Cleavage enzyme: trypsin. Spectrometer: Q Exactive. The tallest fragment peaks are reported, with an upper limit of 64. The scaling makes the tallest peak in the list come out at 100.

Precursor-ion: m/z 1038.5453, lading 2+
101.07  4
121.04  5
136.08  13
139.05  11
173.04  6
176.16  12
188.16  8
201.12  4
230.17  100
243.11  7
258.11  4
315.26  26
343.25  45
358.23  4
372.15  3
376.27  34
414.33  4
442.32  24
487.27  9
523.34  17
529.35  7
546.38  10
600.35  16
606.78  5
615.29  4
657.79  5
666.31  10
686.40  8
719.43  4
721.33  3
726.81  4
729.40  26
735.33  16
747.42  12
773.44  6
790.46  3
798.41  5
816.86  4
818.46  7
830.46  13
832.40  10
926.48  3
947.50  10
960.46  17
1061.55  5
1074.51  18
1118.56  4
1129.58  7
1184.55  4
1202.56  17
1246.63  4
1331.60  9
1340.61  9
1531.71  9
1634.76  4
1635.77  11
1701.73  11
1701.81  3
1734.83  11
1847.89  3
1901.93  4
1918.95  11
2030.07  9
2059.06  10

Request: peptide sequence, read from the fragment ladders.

The precursor's neutral mass is 2075.076 Da, given m/z 1038.5453 and charge 2+.

From the C-terminus, the y series, with water plus one proton (19.018) as its origin:
y1 376.27: +357.25 = K(+229.16)
y2 523.34: +147.07 = F
y3 686.40: +163.06 = Y
y4 773.44: +87.04 = S
y5 830.46: +57.02 = G
y(n) 1129.58: +299.12 = a gap of unknown composition
y(n) 1634.76: +505.18 = a gap of unknown composition
Subtract the last y ion from the whole peptide (MH+): 441.32 = a mass that would fit L/I + V, after taking off the terminal +229.16

The b series goes from the N-terminus, and its starting value is a proton (1.007):
b1 343.25: +342.24 = L/I with the terminal +229.16
b2 442.32: +99.07 = V
b3 529.35: +87.03 = S
b(n) 747.42: +218.07 = a mass that would fit A + M(+15.99), or M + S
b(n) 818.46: +71.04 = A
b(n) 947.50: +129.04 = E
b(n) 1061.55: +114.05 = N
b(n) 1118.56: +57.01 = G
b(n) 1246.63: +128.07 = Q

The steps fix [+229.1629]-LVS[218.07]AENGQGSYFK[+229.1629], where a mass stands for residues that they leave open. L is written for L/I.

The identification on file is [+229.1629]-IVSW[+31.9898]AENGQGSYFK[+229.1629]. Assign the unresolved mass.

W[+31.9898] accounts for the 218.07 gap (calc. 218.069).
Peptide mass: 2075.073 Da (calculated).

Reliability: fairly high
Matched peaks: 101.07: Imm-Q, 136.08: Imm-Y, 230.17: intact tag, 243.11: internal GQG, 315.26: a1+, 343.25: b1+, 372.15: internal AENG, 376.27: y1+, 414.33: a2+, 442.32: b2+, 523.34: y2+, 529.35: b3+, 686.40: y3+, 719.43: a4+, 747.42: b4+, 773.44: y4+, 790.46: a5+, 818.46: b5+, 830.46: y5+, 947.50: b6+, 1061.55: b7+, 1118.56: b8+, 1129.58: y8+, 1246.63: b9+, 1634.76: y12+